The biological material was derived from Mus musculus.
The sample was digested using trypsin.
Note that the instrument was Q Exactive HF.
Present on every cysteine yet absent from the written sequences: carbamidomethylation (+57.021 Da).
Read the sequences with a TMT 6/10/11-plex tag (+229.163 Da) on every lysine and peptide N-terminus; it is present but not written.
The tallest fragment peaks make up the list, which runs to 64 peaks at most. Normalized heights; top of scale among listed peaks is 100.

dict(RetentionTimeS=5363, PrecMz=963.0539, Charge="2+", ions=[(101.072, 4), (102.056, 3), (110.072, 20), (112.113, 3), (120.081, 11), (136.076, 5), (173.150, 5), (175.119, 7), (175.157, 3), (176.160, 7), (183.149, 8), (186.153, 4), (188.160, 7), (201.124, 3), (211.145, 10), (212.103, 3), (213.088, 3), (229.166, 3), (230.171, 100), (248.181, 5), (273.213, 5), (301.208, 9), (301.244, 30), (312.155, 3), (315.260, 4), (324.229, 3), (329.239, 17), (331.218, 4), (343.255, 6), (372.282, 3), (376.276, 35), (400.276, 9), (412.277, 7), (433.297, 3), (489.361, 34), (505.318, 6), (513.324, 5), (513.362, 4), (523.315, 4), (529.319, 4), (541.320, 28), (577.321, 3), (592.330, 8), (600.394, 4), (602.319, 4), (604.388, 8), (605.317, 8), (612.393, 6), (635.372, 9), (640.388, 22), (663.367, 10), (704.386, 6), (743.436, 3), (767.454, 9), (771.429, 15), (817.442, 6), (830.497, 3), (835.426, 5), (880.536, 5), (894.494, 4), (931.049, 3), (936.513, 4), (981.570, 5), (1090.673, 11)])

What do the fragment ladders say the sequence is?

The uncharged mass of the precursor at m/z 963.0539 (2+) is 1924.093 Da.

y-ion series, C-terminus onward, starting at 19.018 (water plus a proton):
y1 376.276: +357.258 = K(+229.16)
y2 489.361: +113.085 = L/I
y3 604.388: +115.027 = D
y4 767.454: +163.066 = Y
y5 880.536: +113.082 = L/I
y7 1090.673: +210.137 = a gap consistent with L/I + P
Going from the last y ion to the whole peptide (MH+): 834.43 = a stretch that the mass alone does not identify

The b series is read from the N-terminus and starts from a proton (1.007):
b1 329.239: +328.232 = V with the terminal +229.16
b3 605.317: +276.078 = a gap consistent with E + M(+15.99)
b4 704.386: +99.069 = V
b5 835.426: +131.040 = M

Combined: V[gap 276.078]VM[gap 210.137]LYDLK. These steps give only the mass of each gap. L = Leu or Ile.

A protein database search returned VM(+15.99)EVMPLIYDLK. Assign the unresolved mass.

276.078 = M(+15.99)E (calculated 276.078)
210.137 = PL (calculated 210.137)
Total: 1924.082 Da calculated, 1924.093 Da from the precursor.

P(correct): 99%
Matched peaks: 102.06 [immonium E]; 136.08 [immonium Y]; 230.17 [intact tag]; 301.24 [a_1]; 324.23 [internal PLI]; 329.24 [b_1]; 376.28 [y_1]; 412.28 [b_2-CH4SO]; 489.36 [y_2]; 541.32 [b_3-CH4SO]; 577.32 [a_3]; 602.32 [internal PLIYD]; 604.39 [y_3]; 605.32 [b_3]; 640.39 [b_4-CH4SO]; 704.39 [b_4]; 767.45 [y_4]; 771.43 [b_5-CH4SO]; 835.43 [b_5]; 880.54 [y_5]; 931.05 [parent-CH4SO(2+)]; 981.57 [b_7-CH4SO]; 1090.67 [y_7]